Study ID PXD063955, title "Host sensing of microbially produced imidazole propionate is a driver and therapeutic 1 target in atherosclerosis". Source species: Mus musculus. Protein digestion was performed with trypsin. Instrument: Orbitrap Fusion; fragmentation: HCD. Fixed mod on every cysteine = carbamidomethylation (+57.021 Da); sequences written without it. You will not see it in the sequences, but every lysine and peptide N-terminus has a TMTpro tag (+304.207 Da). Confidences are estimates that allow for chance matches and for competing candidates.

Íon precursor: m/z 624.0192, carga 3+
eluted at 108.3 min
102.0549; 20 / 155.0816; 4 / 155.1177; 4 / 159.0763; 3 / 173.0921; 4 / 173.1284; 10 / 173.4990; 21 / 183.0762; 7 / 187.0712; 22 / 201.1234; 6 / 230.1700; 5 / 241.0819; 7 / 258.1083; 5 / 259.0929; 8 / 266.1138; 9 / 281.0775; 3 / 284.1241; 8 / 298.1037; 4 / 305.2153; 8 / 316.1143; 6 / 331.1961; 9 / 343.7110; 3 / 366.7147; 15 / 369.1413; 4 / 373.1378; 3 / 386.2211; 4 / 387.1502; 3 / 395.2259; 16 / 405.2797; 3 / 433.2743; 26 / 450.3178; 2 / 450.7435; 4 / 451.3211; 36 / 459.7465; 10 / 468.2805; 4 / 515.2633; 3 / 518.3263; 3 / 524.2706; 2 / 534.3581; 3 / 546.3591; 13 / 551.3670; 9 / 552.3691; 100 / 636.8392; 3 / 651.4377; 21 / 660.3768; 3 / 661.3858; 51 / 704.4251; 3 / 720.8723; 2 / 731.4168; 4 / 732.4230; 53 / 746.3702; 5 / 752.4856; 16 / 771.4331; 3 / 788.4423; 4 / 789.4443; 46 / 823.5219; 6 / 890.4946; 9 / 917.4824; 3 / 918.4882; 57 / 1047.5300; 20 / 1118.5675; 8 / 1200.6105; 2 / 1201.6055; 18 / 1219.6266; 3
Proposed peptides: {"QLDAGEEATVTK": "99%"}
Modified residues: only the fixed ones
Precursor error: +0.9 ppm
Share of listed intensity explained: 78%
Bond coverage: 11 of 11
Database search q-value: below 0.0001
Source protein: Prolyl 4-hydroxylase subunit alpha-2 (P4ha2, Q60716)
Location: 197-208
Organism: Mus musculus
Precursor neutral mass: 1869.036 Da
Residues whose order the peaks leave open: none
Labelled peaks:
102.0549; 20 = E immonium / 155.0816; 4 = AT-H2O internal / 155.1177; 4 = unknown / 159.0763; 3 = DA-CO internal / 173.0921; 4 = AT internal / 173.1284; 10 = TV-CO internal / 173.4990; 21 = unknown / 183.0762; 7 = unknown / 187.0712; 22 = DA internal / 201.1234; 6 = TV internal / 230.1700; 5 = unknown / 241.0819; 7 = EE-H2O internal / 258.1083; 5 = AGE internal / 259.0929; 8 = EE internal / 266.1138; 9 = unknown / 281.0775; 3 = unknown / 284.1241; 8 = unknown / 298.1037; 4 = GEE-H2O internal / 305.2153; 8 = intact tag / 316.1143; 6 = GEE internal / 331.1961; 9 = unknown / 343.7110; 3 = unknown / 366.7147; 15 = unknown / 369.1413; 4 = unknown / 373.1378; 3 = DAGE internal / 386.2211; 4 = unknown / 387.1502; 3 = AGEE internal / 395.2259; 16 = unknown / 405.2797; 3 = a1+ / 433.2743; 26 = b1+ / 450.3178; 2 = unknown / 450.7435; 4 = unknown / 451.3211; 36 = y1+ / 459.7465; 10 = unknown / 468.2805; 4 = unknown / 515.2633; 3 = unknown / 518.3263; 3 = unknown / 524.2706; 2 = unknown / 534.3581; 3 = y2-H2O+ / 546.3591; 13 = b2+ / 551.3670; 9 = unknown / 552.3691; 100 = y2+ / 636.8392; 3 = unknown / 651.4377; 21 = y3+ / 660.3768; 3 = unknown / 661.3858; 51 = b3+ / 704.4251; 3 = a4+ / 720.8723; 2 = unknown / 731.4168; 4 = unknown / 732.4230; 53 = b4+ / 746.3702; 5 = unknown / 752.4856; 16 = y4+ / 771.4331; 3 = b5-H2O+ / 788.4423; 4 = unknown / 789.4443; 46 = b5+ / 823.5219; 6 = y5+ / 890.4946; 9 = a6+ / 917.4824; 3 = unknown / 918.4882; 57 = b6+ / 1047.5300; 20 = b7+ / 1118.5675; 8 = b8+ / 1200.6105; 2 = unknown / 1201.6055; 18 = b9-H2O+ / 1219.6266; 3 = b9+